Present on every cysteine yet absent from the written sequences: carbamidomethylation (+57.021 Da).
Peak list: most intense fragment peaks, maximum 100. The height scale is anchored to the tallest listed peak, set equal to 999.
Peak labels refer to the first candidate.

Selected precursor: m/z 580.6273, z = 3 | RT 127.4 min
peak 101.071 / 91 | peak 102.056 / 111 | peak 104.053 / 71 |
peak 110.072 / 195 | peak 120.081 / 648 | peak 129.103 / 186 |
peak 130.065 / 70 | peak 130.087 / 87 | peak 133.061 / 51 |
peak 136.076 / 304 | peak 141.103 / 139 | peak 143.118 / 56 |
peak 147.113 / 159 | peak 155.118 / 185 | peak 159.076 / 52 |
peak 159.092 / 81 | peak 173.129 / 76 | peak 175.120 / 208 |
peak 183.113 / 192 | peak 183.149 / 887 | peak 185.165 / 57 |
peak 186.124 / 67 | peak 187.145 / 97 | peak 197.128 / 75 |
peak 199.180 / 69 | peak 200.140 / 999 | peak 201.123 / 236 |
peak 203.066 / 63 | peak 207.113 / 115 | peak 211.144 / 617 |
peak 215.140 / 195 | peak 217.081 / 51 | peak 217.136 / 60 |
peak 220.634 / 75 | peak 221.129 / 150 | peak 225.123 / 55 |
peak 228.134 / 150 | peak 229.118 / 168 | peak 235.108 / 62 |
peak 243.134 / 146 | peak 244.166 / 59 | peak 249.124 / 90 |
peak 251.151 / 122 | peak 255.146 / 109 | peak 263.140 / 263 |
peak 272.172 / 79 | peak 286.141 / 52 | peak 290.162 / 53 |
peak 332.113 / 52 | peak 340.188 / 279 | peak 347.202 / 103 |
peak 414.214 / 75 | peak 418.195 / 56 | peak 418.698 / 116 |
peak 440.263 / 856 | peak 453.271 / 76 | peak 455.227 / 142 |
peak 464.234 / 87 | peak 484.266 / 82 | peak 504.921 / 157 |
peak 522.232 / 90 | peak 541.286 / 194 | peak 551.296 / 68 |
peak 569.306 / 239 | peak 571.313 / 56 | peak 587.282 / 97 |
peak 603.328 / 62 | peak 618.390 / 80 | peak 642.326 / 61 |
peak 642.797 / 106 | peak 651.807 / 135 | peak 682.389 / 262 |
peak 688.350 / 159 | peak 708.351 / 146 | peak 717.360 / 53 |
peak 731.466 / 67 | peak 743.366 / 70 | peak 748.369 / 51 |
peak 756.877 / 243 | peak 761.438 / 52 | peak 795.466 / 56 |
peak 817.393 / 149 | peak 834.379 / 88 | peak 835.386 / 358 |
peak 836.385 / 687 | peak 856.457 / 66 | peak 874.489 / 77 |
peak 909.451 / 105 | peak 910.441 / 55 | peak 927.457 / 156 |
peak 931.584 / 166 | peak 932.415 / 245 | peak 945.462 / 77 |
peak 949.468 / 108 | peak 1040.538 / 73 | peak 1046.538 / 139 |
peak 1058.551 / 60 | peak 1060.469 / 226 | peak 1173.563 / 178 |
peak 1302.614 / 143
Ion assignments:
101.07 → Q immonium
102.06 → E immonium
110.07 → H immonium
120.08 → F immonium
175.12 → y1
200.14 → a2
228.13 → b2
340.19 → int PLE
347.20 → y3
453.27 → int IPLE
484.27 → y4
504.92 → y13+++
522.23 → y9-NH3++
541.29 → y5
587.28 → y10++
642.80 → y11-H2O++
651.81 → y11++
688.35 → y6
708.35 → y12++
748.37 → y13-NH3++
756.88 → y13++
817.39 → y7
932.42 → y8
1060.47 → y9
1173.56 → y10
1302.61 → y11
Best candidate: NIPLELQDEFGHATR 0.99
Mods: none | Molecular formula: C76H118N22O25 | Theoretical neutral mass: 1738.8638 Da | Mass error: -2.2 ppm | Intensity explained: 33% | Bond coverage: 12 of 14 | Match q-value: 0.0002 | From protein: Structural maintenance of chromosomes flexible hinge domain-containing protein 1 (SMCHD1, A0A8V0X257) | Observed mass: 1738.860 Da

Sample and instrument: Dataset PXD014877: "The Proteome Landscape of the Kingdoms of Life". Conditions of this sample: organism: Gallus gallus; fraction: high-pH fraction 7. The proteins were cleaved with trypsin. Recorded with HCD fragmentation (instrument: Q Exactive).